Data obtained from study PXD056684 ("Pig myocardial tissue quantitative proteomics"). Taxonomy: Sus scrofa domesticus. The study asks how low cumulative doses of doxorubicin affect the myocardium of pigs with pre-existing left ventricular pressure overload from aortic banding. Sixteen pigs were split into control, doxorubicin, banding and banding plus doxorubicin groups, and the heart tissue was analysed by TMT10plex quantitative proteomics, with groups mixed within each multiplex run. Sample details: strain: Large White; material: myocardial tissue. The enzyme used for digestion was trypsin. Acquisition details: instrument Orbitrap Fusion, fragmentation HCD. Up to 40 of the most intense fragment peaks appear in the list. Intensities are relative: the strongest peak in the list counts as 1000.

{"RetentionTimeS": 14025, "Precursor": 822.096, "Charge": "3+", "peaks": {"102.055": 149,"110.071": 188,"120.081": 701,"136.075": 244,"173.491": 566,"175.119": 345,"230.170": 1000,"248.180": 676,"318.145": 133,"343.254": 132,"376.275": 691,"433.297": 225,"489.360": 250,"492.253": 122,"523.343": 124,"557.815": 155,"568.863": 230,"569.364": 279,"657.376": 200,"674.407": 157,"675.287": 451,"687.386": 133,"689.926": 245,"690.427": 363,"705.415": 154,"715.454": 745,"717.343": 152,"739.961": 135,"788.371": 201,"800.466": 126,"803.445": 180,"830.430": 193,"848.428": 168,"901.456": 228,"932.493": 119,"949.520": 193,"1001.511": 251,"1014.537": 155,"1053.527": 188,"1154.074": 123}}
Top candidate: (+229.16)-ANIENTESFTLLIIPEC(+57.02)NR isolated at M+1
ID confidence: 0.90
PTMs: a TMT 6/10/11-plex tag on the N-terminus and carbamidomethylation on C17; Elemental formula: C104[13C]4H176N27[15N]O35S; Theoretical neutral mass: 2462.2678 Da; Bond coverage: 7 of 18; Precursor neutral mass: 2463.266 Da (M+1 peak)
Fragment assignments: 230.170 whole tag, 120.081 imm. F, 675.287 y5, 175.119 y1, 1001.511 b7, 901.456 y7, 788.371 y6, 657.376 b4, 1014.537 y8, 102.055 imm. E